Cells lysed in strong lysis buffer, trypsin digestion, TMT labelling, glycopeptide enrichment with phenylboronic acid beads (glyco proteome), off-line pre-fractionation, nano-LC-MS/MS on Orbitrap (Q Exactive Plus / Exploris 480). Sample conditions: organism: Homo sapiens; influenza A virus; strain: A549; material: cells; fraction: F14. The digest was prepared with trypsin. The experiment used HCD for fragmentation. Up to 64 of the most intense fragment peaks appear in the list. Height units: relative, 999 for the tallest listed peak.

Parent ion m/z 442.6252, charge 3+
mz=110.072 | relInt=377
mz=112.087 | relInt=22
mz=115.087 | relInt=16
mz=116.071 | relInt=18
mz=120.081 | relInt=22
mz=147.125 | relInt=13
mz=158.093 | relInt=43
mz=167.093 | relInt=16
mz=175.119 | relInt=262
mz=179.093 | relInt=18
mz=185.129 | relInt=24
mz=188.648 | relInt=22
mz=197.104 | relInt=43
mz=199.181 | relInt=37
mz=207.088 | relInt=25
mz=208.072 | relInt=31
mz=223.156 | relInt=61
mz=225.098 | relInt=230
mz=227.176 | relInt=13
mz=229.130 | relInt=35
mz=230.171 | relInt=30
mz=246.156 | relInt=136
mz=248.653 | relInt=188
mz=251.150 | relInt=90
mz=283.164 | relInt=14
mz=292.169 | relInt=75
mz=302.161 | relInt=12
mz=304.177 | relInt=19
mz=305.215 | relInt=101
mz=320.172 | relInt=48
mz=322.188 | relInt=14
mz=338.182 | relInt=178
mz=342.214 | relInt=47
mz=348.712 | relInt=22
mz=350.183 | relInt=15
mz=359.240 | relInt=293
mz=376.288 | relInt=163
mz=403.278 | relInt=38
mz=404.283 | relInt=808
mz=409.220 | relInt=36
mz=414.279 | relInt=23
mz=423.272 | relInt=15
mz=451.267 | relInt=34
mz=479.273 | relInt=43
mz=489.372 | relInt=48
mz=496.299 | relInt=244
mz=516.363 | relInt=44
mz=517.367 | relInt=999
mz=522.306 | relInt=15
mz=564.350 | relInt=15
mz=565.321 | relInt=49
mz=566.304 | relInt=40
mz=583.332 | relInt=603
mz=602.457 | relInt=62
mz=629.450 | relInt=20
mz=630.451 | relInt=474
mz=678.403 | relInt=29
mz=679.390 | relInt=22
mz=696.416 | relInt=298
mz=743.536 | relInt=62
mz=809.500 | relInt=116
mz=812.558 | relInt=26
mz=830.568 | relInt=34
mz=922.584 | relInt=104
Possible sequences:
* (tmtpro)-VLLLSHLAR: 99%
Mods: a TMTpro tag on the N-terminus; Protein: Translocation protein SEC63 homolog (SEC63, Q9UGP8); Organism: Homo sapiens; Neutral mass: 1324.854 Da; Order not fixed by the main ion series: none
Fragment annotation: 517.367 -> b2; 404.283 -> b1; 583.332 -> y5; 630.451 -> b3; 110.072 -> Imm-H; 696.416 -> y6; 359.240 -> y3; 175.119 -> y1; 496.299 -> y4; 225.098 -> SH internal; 248.653 -> y4^2; 338.182 -> LSH internal; 376.288 -> a1; 246.156 -> y2; 809.500 -> y7; 922.584 -> y8; 305.215 -> whole tag; 251.150 -> HL internal; 292.169 -> y5^2; 602.457 -> a3; 743.536 -> b4; 223.156 -> HL-28 internal; 565.321 -> y5-18; 489.372 -> a2; 320.172 -> LSH-18 internal; 342.214 -> y3-17; 158.093 -> y1-17; 197.104 -> SH-28 internal; 479.273 -> y4-17; 566.304 -> y5-17; 199.181 -> LL-28 internal; 409.220 -> SHLA internal; 229.130 -> y2-17; 830.568 -> b5; 451.267 -> LLSH internal; 678.403 -> y6-18; 812.558 -> b5-18; 207.088 -> SH-18 internal; 185.129 -> LA internal; 112.087 -> Imm-R-17; 679.390 -> y6-17; 348.712 -> y6^2; 283.164 -> y5-18^2; 322.188 -> HLA internal; 227.176 -> LL internal